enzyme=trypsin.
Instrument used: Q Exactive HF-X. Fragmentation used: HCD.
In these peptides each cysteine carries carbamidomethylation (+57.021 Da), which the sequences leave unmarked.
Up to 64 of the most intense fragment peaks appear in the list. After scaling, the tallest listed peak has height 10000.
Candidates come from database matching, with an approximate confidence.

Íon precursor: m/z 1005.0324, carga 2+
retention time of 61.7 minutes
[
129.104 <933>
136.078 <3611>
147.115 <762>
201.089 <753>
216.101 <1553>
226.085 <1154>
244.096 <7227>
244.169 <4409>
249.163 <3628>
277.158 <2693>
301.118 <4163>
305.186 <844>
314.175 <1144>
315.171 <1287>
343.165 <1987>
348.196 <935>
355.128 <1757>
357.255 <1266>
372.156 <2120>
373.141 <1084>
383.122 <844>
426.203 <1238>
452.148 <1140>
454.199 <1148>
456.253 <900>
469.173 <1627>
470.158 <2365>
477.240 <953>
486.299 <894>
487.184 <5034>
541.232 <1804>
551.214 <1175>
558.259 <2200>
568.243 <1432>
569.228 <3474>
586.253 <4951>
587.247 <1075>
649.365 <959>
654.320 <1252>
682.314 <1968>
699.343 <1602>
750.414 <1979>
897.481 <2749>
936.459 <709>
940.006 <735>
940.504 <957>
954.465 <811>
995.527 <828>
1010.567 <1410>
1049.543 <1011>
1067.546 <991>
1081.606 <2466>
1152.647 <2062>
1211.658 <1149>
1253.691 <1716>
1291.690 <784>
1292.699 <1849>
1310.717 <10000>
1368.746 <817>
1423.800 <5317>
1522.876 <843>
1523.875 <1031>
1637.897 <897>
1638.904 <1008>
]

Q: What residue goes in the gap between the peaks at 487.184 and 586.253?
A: Delta = 99.069; match: valine (V) (residue mass 99.068).

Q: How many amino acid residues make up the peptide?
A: 19 amino acid residues.

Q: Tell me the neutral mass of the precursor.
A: It comes to 2008.050 Da, via (m/z − 1.00728) × 2.

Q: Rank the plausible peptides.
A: NEGADVIGTAAIFTYELPK (confidence 99%)

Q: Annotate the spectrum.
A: 1310.717 is y12, 244.096 is b2, 1423.800 is y13, 487.184 is b5, 586.253 is b6, 244.169 is y2, 301.118 is b3, 136.078 is Imm-Y, 569.228 is b6-NH3, 897.481 is y7, 1081.606 is y9, 470.158 is b5-NH3, 558.259 is a6, 372.156 is b4, 1152.647 is y10, 343.165 is int GADV, 750.414 is y6, 682.314 is b7-NH3, 1292.699 is y12-H2O, 355.128 is b4-NH3, 1253.691 is y11, 469.173 is b5-H2O, 699.343 is b7, 216.101 is a2, 568.243 is b6-H2O, 1010.567 is y8, 357.255 is y3, 226.085 is b2-H2O, 373.141 is int EGAD, 1523.875 is y14 isotope, 1638.904 is y15 isotope, 649.365 is y5, 129.104 is y1-H2O, 1637.897 is y15, 486.299 is y4, 1522.876 is y14, 147.115 is y1

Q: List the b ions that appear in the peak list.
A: b2, b3, b4, b5, b6 and b7.

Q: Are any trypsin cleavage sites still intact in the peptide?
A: No missed cleavages.

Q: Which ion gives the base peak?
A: It is y12 at m/z 1310.717: the last 12 residues (GTAAIFTYELPK), charge 1+.

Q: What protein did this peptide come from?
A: Orotate phosphoribosyltransferase (pyrE, A0AAW9K065, Carnobacterium maltaromaticum), residues 140 to 158 (other genes whose proteins hold it: 2).